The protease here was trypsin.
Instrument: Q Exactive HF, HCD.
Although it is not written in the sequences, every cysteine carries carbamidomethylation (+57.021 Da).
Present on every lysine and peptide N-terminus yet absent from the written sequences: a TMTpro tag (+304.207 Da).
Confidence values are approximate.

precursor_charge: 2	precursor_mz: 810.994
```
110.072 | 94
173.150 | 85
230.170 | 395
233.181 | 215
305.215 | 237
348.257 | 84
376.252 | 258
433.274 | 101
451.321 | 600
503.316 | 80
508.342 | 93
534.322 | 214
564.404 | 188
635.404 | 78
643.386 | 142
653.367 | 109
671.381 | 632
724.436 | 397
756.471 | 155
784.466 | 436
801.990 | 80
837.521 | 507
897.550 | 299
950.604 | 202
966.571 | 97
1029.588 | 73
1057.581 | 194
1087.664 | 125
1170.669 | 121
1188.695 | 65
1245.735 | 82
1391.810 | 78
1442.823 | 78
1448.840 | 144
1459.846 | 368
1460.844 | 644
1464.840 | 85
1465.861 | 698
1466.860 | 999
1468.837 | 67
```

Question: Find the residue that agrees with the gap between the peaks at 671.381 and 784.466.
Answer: The step is 113.085; leucine or isoleucine (L/I) has residue mass 113.084 and matches it.

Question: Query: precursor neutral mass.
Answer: Multiplying (m/z − 1.00728) by 2 gives a neutral mass of 1619.973 Da.

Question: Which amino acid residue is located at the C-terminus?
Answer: Residue: lysine (K).

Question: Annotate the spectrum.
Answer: 451.32 y1; 564.40 y2; 724.44 y3; 837.52 y4; 950.60 y5; 1087.66 y6; 1245.74 y8; 376.25 b1; 433.27 b2; 534.32 b3; 671.38 b4; 784.47 b5; 897.55 b6; 1057.58 b7; 1170.67 b8; 653.37 b4-H2O; 348.26 a1; 643.39 a4; 756.47 a5; 1029.59 a7; 801.99 parent-H2O^2+; 110.07 imm H; 305.22 whole tag

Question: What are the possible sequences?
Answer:
- AGTHILCIK - 0.99

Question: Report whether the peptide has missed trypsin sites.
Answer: None present.

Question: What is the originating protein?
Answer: Pyruvate carboxylase, mitochondrial (PC, P11498), residues 733 to 741.

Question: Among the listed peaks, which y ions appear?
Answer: y1, y2, y3, y4, y5, y6 and y8.

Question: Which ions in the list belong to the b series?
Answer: b1, b2, b3, b4, b5, b6, b7 and b8.